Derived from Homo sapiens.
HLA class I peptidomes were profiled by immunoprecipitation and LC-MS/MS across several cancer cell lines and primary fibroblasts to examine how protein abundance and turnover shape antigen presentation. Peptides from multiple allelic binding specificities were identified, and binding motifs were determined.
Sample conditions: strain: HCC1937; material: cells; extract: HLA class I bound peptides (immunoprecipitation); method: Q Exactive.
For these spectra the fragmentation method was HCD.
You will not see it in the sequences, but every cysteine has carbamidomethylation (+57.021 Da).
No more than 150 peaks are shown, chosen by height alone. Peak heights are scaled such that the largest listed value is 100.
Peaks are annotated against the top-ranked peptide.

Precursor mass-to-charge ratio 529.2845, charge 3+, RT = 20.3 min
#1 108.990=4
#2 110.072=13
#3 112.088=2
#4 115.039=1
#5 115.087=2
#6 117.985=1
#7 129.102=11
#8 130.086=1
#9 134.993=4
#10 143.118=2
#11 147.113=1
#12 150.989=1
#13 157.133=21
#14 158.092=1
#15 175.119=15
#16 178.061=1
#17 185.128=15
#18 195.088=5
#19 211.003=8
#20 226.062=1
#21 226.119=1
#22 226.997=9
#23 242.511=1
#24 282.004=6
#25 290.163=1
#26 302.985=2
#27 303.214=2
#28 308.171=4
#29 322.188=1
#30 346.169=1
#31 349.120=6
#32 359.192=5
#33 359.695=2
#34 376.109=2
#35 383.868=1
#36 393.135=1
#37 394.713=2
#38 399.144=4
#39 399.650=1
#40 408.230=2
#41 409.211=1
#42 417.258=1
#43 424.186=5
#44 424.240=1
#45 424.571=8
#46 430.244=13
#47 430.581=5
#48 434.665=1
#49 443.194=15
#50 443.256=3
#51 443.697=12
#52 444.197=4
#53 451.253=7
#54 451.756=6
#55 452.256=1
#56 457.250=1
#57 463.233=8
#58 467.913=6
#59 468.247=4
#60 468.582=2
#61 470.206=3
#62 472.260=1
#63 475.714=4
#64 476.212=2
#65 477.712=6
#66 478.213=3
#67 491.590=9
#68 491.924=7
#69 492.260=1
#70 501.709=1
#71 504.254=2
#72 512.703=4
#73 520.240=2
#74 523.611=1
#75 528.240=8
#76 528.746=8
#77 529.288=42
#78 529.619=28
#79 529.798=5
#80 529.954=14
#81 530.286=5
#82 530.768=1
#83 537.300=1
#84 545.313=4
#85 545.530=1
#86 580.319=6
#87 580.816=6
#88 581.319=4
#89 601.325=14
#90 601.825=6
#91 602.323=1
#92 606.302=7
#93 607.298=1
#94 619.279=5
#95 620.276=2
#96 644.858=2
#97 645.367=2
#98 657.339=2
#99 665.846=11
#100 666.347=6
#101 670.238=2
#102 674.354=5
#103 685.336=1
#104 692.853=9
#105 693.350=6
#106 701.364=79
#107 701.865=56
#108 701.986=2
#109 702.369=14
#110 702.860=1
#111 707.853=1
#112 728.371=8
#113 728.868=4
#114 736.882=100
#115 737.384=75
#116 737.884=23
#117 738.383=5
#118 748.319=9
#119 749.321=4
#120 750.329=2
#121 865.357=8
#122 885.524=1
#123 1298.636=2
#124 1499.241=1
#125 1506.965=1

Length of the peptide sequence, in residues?
The peptide is 13 residues long.

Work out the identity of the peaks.
- 175.12: y1
- 303.21: y2
- 417.26: y3
- 545.31: y4
- 674.35: y5
- 601.33: y9^2
- 665.85: y10^2
- 701.36: y11^2
- 467.91: y11^3
- 736.88: y12^2
- 491.59: y12^3
- 185.13: b2
- 158.09: y1-NH3
- 457.25: y7-H2O^2
- 692.85: y11-NH3^2
- 728.37: y12-NH3^2
- 157.13: a2
- 523.61: precursor-NH3^3
- 529.29: precursor^3
- 112.09: R-NH3 immonium
- 468.25: y11^3+i
- 468.58: y11^3+2i
- 491.92: y12^3+i
- 492.26: y12^3+2i
- 529.62: precursor^3+i
- 529.95: precursor^3+2i
- 530.29: precursor^3+3i
- 601.83: y9^2+i
- 602.32: y9^2+2i
- 666.35: y10^2+i
- 693.35: y11-NH3^2+i
- 701.87: y11^2+i
- 702.37: y11^2+2i
- 728.87: y12-NH3^2+i
- 737.38: y12^2+i
- 737.88: y12^2+2i
- 738.38: y12^2+3i

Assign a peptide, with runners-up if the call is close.
- IAAENREKEQNKR 99%